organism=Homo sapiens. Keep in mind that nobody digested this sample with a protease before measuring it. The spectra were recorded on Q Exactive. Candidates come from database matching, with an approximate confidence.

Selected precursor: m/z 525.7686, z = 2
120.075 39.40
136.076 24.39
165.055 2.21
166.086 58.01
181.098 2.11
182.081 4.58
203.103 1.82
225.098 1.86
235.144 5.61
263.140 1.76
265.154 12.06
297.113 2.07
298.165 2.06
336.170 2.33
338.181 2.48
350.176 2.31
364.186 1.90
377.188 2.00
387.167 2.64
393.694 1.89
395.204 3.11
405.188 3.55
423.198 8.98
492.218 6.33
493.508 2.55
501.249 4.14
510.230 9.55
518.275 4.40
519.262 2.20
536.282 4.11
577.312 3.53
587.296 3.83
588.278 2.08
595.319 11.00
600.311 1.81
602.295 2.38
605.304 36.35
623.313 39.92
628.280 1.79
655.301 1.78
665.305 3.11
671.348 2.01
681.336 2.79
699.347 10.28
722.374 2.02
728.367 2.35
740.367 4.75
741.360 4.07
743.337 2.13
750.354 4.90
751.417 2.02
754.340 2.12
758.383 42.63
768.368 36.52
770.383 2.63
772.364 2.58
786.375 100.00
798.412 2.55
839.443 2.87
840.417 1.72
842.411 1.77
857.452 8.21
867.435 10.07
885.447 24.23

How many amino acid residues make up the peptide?
9 residues long.

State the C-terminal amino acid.
Phenylalanine, written F.

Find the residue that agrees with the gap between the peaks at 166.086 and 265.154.
With a residue mass of 99.068, valine (V) matches the gap of 99.068.

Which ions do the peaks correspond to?
136.076 imm Y
166.086 y1
225.098 internal HS
235.144 internal YV-CO
263.140 internal YV
265.154 y2
338.181 internal HSL
364.186 internal SLY
393.694 b7 2+
395.204 a4
405.188 b4-H2O
423.198 b4
492.218 b5-H2O
501.249 internal HSLY
510.230 b5
536.282 internal PTHSL
595.319 a6
605.304 b6-H2O
623.313 b6
699.347 internal PTHSLY
758.383 a7
768.368 b7-H2O
786.375 b7
857.452 a8
867.435 b8-H2O
885.447 b8

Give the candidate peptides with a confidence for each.
SPTHSLYVF
How sure: very strong, 99%
Competing matches: none found

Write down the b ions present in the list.
b4, b5, b6, b7 and b8.

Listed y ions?
y1 and y2.